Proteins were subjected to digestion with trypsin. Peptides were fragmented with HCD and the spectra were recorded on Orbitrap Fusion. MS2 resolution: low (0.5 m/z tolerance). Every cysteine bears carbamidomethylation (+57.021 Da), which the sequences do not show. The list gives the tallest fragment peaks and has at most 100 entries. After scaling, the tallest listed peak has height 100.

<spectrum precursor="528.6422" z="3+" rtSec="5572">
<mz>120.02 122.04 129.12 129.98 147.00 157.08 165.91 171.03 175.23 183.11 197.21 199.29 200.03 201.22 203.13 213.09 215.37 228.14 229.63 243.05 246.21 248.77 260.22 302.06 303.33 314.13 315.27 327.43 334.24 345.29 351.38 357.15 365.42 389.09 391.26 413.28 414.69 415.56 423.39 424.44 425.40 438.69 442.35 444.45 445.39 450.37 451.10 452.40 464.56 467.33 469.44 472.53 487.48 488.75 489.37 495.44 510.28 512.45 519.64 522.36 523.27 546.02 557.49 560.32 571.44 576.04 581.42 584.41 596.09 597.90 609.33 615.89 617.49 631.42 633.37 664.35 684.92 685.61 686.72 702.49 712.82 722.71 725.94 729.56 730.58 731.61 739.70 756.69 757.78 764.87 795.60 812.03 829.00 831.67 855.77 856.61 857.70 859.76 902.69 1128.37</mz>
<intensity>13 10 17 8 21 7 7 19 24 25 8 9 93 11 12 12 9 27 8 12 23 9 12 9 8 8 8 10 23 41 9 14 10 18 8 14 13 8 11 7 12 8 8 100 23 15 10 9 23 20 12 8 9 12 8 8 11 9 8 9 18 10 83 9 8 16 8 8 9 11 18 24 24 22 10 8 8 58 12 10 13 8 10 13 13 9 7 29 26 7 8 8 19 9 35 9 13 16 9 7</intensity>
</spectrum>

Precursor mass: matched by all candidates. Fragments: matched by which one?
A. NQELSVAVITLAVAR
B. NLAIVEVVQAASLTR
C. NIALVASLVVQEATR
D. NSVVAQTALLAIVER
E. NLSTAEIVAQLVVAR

Pick E, NLSTAEIVAQLVVAR.

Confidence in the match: near certain
Fragment matches:
- y1-H2O, 157.08
- y1, 175.23
- a2, 200.03
- b2, 228.14
- y2, 246.21
- y3, 345.29
- b7^2, 365.42
- y4, 444.45
- y4 13C, 445.39
- b9^2, 450.37
- b5, 487.48
- y5, 557.49
- y6, 685.61
- y6 13C, 686.72
- b7, 729.56
- y7, 756.69
- y8, 855.77
- y8 13C, 856.61